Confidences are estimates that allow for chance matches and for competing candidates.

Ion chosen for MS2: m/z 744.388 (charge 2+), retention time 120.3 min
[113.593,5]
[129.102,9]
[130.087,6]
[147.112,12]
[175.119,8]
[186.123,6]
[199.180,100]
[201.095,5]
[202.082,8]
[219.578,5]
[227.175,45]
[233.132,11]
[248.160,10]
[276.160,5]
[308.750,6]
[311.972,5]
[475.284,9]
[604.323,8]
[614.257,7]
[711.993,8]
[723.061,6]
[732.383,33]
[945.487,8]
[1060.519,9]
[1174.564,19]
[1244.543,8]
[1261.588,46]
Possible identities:
* LISNDNVQENLTK | 0.99
Modifications: none
Theoretical neutral mass: 1486.7627 Da
Explained intensity: 81%
Bond coverage: 9 of 12
Protein: Uncharacterized protein (TRIADDRAFT_60529, B3S8G2)
Precursor neutral mass: 1486.761 Da
Residues whose order the peaks leave open: N6-V7, N10-L11
Annotated peaks: y1-H2O = 129.102, y1-NH3 = 130.087, y1 = 147.112, a2 = 199.180, int. SN = 202.082, b2 = 227.175, y2 = 248.160, y4 = 475.284, y5 = 604.323, y6 = 732.383, y8 = 945.487, y9 = 1060.519, y10 = 1174.564, y11-NH3 = 1244.543, y11 = 1261.588

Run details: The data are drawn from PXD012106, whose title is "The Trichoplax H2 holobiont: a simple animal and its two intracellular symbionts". The sample was sourced from Trichoplax sp. H2. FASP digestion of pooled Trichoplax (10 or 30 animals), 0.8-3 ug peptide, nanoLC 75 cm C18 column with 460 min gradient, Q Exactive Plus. Conditions of this sample: material: whole animals. Enzyme used for proteolysis: trypsin. Note that fragmentation was by HCD.